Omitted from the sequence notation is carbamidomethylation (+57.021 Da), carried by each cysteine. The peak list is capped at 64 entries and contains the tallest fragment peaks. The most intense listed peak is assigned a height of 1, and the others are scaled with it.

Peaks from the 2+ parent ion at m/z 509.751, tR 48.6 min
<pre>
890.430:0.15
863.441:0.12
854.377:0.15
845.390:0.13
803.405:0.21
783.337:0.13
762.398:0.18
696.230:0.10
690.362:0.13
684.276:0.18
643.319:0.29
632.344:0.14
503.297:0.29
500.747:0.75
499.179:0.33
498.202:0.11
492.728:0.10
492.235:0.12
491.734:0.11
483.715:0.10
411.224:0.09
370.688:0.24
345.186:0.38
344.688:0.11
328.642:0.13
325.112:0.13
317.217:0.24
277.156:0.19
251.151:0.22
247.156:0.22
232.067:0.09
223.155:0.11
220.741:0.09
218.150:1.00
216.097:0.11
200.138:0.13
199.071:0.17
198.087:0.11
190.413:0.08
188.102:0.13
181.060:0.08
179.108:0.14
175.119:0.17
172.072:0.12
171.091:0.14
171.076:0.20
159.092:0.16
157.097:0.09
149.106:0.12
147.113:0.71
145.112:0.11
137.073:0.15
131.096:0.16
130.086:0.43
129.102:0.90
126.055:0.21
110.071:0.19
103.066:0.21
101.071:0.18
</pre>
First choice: QSGNEWVAK (prob. 0.99)
Mods: none
Molecular formula: C44H67N13O15
Explained intensity: 55%
Backbone bonds with an ion: 7 of 8
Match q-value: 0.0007
Source protein: Uncharacterized protein (LOC112286755, A0A2K1K4M2)
Residues: 120-128
Species: Physcomitrium patens
Measured neutral mass: 1017.487 Da
Order taken from the database: G3-N4
Assigned peaks:
<pre>
890.430:0.15 [y8]
863.441:0.12 [?]
854.377:0.15 [b8-18]
845.390:0.13 [?]
803.405:0.21 [y7]
783.337:0.13 [b7-18]
762.398:0.18 [?]
696.230:0.10 [?]
690.362:0.13 [?]
684.276:0.18 [b6-18]
643.319:0.29 [?]
632.344:0.14 [y5]
503.297:0.29 [y4]
500.747:0.75 [precursor-18^2]
499.179:0.33 [b5-17]
498.202:0.11 [?]
492.728:0.10 [?]
492.235:0.12 [?]
491.734:0.11 [?]
483.715:0.10 [?]
411.224:0.09 [?]
370.688:0.24 [?]
345.186:0.38 [?]
344.688:0.11 [?]
328.642:0.13 [?]
325.112:0.13 [?]
317.217:0.24 [y3]
277.156:0.19 [?]
251.151:0.22 [?]
247.156:0.22 [?]
232.067:0.09 [?]
223.155:0.11 [?]
220.741:0.09 [?]
218.150:1.00 [y2]
216.097:0.11 [b2]
200.138:0.13 [y2-18]
199.071:0.17 [b2-17]
198.087:0.11 [b2-18]
190.413:0.08 [?]
188.102:0.13 [a2]
181.060:0.08 [?]
179.108:0.14 [?]
175.119:0.17 [?]
172.072:0.12 [int. GN]
171.091:0.14 [?]
171.076:0.20 [?]
159.092:0.16 [imm. W]
157.097:0.09 [?]
149.106:0.12 [?]
147.113:0.71 [y1]
145.112:0.11 [?]
137.073:0.15 [?]
131.096:0.16 [?]
130.086:0.43 [y1-17]
129.102:0.90 [y1-18]
126.055:0.21 [?]
110.071:0.19 [?]
103.066:0.21 [?]
101.071:0.18 [a1]
</pre>

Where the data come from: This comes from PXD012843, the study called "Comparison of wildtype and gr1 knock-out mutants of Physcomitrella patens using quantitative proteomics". Sample species: Physcomitrium patens. Experimental condition: material: protonema; treatment: high light; time: 1 h; mixed genotypes: wild type background (plastid roGFP2 sensor line) and gr1 knockout. Proteins were digested with trypsin. These are HCD spectra acquired on Q Exactive.